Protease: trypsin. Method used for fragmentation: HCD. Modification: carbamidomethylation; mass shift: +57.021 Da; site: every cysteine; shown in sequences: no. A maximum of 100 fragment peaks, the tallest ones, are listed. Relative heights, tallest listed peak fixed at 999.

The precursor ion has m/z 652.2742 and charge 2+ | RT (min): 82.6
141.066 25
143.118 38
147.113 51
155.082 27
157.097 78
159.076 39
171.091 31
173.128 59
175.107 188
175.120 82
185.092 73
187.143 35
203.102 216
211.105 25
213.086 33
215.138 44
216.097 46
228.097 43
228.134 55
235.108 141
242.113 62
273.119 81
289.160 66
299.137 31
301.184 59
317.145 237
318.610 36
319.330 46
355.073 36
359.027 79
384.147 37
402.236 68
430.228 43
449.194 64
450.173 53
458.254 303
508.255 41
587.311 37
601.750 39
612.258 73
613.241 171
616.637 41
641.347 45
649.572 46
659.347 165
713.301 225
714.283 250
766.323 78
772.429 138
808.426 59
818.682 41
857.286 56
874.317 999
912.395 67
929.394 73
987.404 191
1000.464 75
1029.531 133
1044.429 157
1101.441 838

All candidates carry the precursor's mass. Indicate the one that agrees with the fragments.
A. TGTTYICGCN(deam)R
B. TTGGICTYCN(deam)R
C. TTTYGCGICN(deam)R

TTGGICTYCN(deam)R, listed as B.

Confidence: almost certain
Ions assigned: int. TG-H2O 141.07 | int. TG 159.08 | a2 175.11 | y1 175.12 | b2-H2O 185.09 | b2 203.10 | int. TGG 216.10 | int. GGI 228.13 | b3-H2O 242.11 | y2-NH3 273.12 | b4-H2O 299.14 | b4 317.15 | a5 402.24 | b5 430.23 | y3 450.17 | y10++ 601.75 | y4 613.24 | y5 714.28 | y6-NH3 857.29 | y6 874.32 | y7 987.40 | y8 1044.43 | y9 1101.44